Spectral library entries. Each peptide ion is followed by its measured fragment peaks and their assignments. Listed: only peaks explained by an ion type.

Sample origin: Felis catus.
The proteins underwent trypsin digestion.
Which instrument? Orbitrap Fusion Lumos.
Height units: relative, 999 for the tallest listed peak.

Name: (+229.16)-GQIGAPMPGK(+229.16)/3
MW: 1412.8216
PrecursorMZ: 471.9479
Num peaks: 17
201.11 104 int(PM-CO)
229.10 46 int(PM)
230.17 252 intact tag
265.68 219 y3++
287.19 42 b1
376.28 319 y1
387.26 52 a2
415.25 336 b2
433.30 354 y2
500.34 67 a3
528.34 124 b3
530.35 999 y3
585.36 664 b4
628.40 265 a5
656.39 812 b5
661.39 91 y4
753.44 46 b6
How sure: secure

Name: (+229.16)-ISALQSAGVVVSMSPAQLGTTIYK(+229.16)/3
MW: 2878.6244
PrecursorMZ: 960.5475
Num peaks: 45
101.07 50 imm Q
141.10 46 int(PA-CO)
169.10 70 int(PA)
185.09 53 int(SP)
199.14 44 int(VV)
216.10 57 int(QS)
219.08 41 int(SM)
230.17 213 intact tag
297.16 261 int(PAQ)
343.25 60 b1
376.28 328 y1
384.19 48 int(SPAQ)
410.24 44 int(PAQL)
430.29 40 b2
501.32 153 b3
539.34 582 y2
614.41 268 b4
652.42 218 y3
742.47 420 b5
753.47 243 y4
811.49 101 b6-H2O
829.50 184 b6
854.52 178 y5
882.53 69 b7-H2O
893.53 86 y6-H2O
900.53 194 b7
911.54 685 y6
957.56 999 b8
1006.61 58 y7-H2O
1024.62 231 y7
1028.63 126 a9
1056.62 614 b9
1135.66 55 y8-NH3
1152.69 76 y8
1155.69 338 b10
1223.72 55 y9
1254.76 224 b11
1302.76 56 y10-H2O
1320.77 421 y10
1323.78 78 b12-H2O
1341.79 82 b12
1407.80 126 y11
1454.82 37 b13-H2O
1559.87 83 b14
1625.88 36 y13
How sure: secure

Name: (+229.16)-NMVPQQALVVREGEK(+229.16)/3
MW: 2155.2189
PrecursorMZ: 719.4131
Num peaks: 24
230.17 912 intact tag
316.22 75 a1
344.21 267 b1
354.18 158 int(PQQ)
376.27 253 y1
425.21 79 int(PQQA)
447.26 121 a2
475.25 523 b2
562.34 999 y3
574.32 686 b3
637.37 71 int(PQQALV)
679.40 73 y10++
713.74 109 p-NH3+++
714.07 182 p-NH3+++ M+1
791.96 655 y12++
797.95 670 b12++
798.45 783 b12++ M+1
799.44 86 b5
841.49 78 y13++
841.99 88 y13++ M+1
907.01 99 y14++
929.52 122 y6-NH3
1111.61 73 b8
1582.91 195 y12
How sure: secure

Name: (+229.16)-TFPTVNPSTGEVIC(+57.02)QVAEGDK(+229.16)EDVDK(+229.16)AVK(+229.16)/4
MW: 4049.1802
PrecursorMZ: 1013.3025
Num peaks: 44
230.17 272 intact tag
288.12 59 int(TGE)
331.22 183 b1
376.28 141 y1
450.29 70 a2
452.32 276 y4++
472.20 165 int(PSTGE)
475.34 57 y2
478.29 408 b2
546.38 66 y3
559.37 165 y6++
571.27 93 int(PSTGEV)
573.69 110 y9+++
631.04 81 y11+++
658.38 68 b4-H2O
676.39 277 b4
747.46 123 a5
757.45 67 b5-H2O
775.45 475 b5
860.03 251 y9++
861.50 76 a6
864.48 68 y17+++
864.82 127 y17+++ M+1
889.50 999 b6
903.64 177 y4
946.06 217 y11++
1010.58 110 y12++
1046.10 348 y13++
1046.60 494 y13++ M+1
1054.57 56 y23+++
1054.90 200 y23+++ M+1
1073.58 133 b8
1095.63 133 y14++
1096.13 322 y14++ M+1
1117.73 89 y6
1151.15 103 y15-NH3++
1159.66 103 y15++
1160.16 169 y15++ M+1
1239.68 241 y16++
1240.18 426 y16++ M+1
1296.21 138 y17++
1296.72 332 y17++ M+1
1360.69 105 b11
1459.76 79 b12
How sure: secure

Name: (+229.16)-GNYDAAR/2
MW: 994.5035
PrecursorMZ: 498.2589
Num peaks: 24
112.09 45 imm R-NH3
136.08 46 imm Y
158.09 126 y1-NH3
175.12 413 y1
229.13 76 y2-NH3
230.17 162 intact tag
246.15 26 y2
287.19 45 b1
300.17 40 y3-NH3
317.19 551 y3
401.23 115 b2
415.19 27 y4-NH3
489.26 59 p-H2O++
489.74 36 p-NH3++
536.30 59 a3
564.30 123 b3
595.28 38 y5
662.30 24 b4-NH3
679.32 999 b4
709.33 33 y6
722.36 32 a5
750.36 369 b5
793.40 74 a6
821.40 154 b6
How sure: secure